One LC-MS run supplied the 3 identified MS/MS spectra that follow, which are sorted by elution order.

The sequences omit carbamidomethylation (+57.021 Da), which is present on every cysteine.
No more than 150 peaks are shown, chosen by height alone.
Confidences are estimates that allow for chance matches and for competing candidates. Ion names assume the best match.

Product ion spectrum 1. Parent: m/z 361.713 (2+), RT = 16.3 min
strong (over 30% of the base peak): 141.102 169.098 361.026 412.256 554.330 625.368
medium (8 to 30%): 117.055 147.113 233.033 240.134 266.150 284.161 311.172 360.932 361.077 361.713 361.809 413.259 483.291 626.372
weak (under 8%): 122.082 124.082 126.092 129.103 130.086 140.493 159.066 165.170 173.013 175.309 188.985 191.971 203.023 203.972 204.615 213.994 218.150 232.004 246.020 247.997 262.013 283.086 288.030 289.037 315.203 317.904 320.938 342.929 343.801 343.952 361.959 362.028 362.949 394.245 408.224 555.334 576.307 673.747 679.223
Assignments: 412.256 = y4 | 625.368 = y7 | 554.330 = y6 | 141.102 = a2 | 169.098 = b2 | 361.713 = prec^2+ | 626.372 = y7 13C | 240.134 = b3 | 413.259 = y4 13C | 147.113 = y1 | 266.150 = int APP | 311.172 = b4 | 483.291 = y5 | 130.086 = y1-NH3 | 408.224 = b5 | 555.334 = y6 13C | 129.103 = y1-H2O | 315.203 = y3 | 394.245 = y4-H2O | 218.150 = y2
Plausible peptides:
  PAAAPPAK | confident, 99%
Intensity explained: 64% | Species: Homo sapiens

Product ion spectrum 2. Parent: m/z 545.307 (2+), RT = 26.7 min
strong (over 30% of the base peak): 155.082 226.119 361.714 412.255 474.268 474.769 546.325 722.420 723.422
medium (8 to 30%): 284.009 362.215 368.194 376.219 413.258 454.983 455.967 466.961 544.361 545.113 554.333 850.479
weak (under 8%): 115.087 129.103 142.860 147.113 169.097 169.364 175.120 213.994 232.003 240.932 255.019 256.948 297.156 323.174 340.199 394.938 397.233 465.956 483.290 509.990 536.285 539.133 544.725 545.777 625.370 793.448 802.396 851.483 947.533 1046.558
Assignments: 474.268 = y11^2+ | 722.420 = y8 | 226.119 = int APG | 412.255 = y4 | 723.422 = y8 13C | 474.769 = y11^2+ 13C | 361.714 = y8^2+ | 155.082 = int PG | 850.479 = y10 | 362.215 = y8^2+ 13C | 368.194 = b5 | 413.258 = y4 13C | 554.333 = y6 | 397.233 = y9^2+ | 625.370 = y7 | 536.285 = b7 | 483.290 = y5 | 851.483 = y10 13C | 793.448 = y9 | 340.199 = a5 | 297.156 = b4 | 947.533 = y11 | 323.174 = int PGAP | 169.097 = int AP | 129.103 = y1-H2O | 115.087 = a2 | 147.113 = y1
Plausible peptides:
  AAPGAPAAAPPAK | confident, 99%
Intensity explained: 67% | Species: Homo sapiens

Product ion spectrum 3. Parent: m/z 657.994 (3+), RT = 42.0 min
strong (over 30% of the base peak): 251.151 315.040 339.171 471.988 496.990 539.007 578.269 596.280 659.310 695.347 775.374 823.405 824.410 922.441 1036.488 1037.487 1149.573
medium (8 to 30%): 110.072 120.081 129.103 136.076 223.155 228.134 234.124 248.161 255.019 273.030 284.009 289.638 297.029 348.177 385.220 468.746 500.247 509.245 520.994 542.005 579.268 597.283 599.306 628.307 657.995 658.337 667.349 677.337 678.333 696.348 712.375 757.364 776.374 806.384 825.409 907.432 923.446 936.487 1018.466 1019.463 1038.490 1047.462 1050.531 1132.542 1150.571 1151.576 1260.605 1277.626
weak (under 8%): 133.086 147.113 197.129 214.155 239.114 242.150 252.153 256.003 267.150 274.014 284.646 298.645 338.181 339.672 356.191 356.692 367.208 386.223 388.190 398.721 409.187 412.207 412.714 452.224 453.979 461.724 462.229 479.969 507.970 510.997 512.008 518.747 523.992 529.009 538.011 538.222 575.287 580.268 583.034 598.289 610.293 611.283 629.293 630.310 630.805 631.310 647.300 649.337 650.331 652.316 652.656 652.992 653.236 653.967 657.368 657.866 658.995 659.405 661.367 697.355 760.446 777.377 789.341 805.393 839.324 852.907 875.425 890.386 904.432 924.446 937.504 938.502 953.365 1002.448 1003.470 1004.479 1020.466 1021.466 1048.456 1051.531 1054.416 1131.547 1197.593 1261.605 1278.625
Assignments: 823.405 = b8 | 1036.488 = y8 | 596.280 = b6 | 578.269 = b6-H2O | 775.374 = y6 | 695.347 = b7 | 922.441 = y7 | 251.151 = b2 | 824.410 = b8 13C | 1037.487 = y8 13C | 1149.573 = y9 | 339.171 = b7-H2O^2+ | 120.081 = immonium F | 677.337 = b7-H2O | 223.155 = a2 | 228.134 = int VQ | 776.374 = y6 13C | 110.072 = immonium H | 923.446 = y7 13C | 628.307 = y5 | 385.220 = y3 | 1150.571 = y9 13C | 597.283 = b6 13C | 500.247 = y4 | 579.268 = b6-H2O 13C | 1019.463 = y8-NH3 | 289.638 = b6-H2O^2+ | 696.348 = b7 13C | 348.177 = b7^2+ | 1050.531 = b10 | 1038.490 = y8 13C2 | 936.487 = b9 | 1260.605 = y10-NH3 | 509.245 = b5 | 248.161 = y2 | 825.409 = b8 13C2 | 1018.466 = y8-H2O | 657.995 = prec^3+ | 1132.542 = y9-NH3 | 468.746 = b9^2+ | 667.349 = a7 | 757.364 = y6-H2O | 806.384 = b8-NH3 | 1277.626 = y10 | 129.103 = y1-H2O | 599.306 = b11^2+ | 1151.576 = y9 13C2 | 339.672 = b7-H2O^2+ 13C | 575.287 = y9^2+ | 805.393 = b8-H2O | 367.208 = y3-H2O | 611.283 = y5-NH3 | 904.432 = y7-H2O | 924.446 = y7 13C2 | 1020.466 = y8-NH3 13C | 630.310 = y10-H2O^2+ | 518.747 = y8^2+ | 461.724 = y7^2+ | 652.656 = prec-NH3^3+ 13C | 147.113 = y1 | 777.377 = y6 13C2 | 452.224 = b4 | 610.293 = y5-H2O | 239.114 = int HT | 412.207 = b8^2+ | 652.316 = prec-NH3^3+ | 338.181 = b3 | 697.355 = b7 13C2 | 1021.466 = y8-NH3 13C2 | 356.191 = int QIN | 409.187 = int NFF | 580.268 = b6-H2O 13C2 | 1197.593 = b11 | 1051.531 = b10 13C | 298.645 = b6^2+ | 252.153 = b2 13C | 462.229 = y7^2+ 13C | 852.907 = y15-NH3^2+ | 1131.547 = y9-H2O | 1278.625 = y10 13C | 214.155 = int QI-CO | 598.289 = b6 13C2 | 1261.605 = y10-NH3 13C | 388.190 = y6^2+ | 652.992 = prec-NH3^3+ 13C2 | 242.150 = int QI | 386.223 = y3 13C
Plausible peptides:
  HLSNGSVQINFFQDHTK | confident, 99%
Intensity explained: 69% | Species: Homo sapiens

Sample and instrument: The sample comes from Homo sapiens. These are HCD spectra.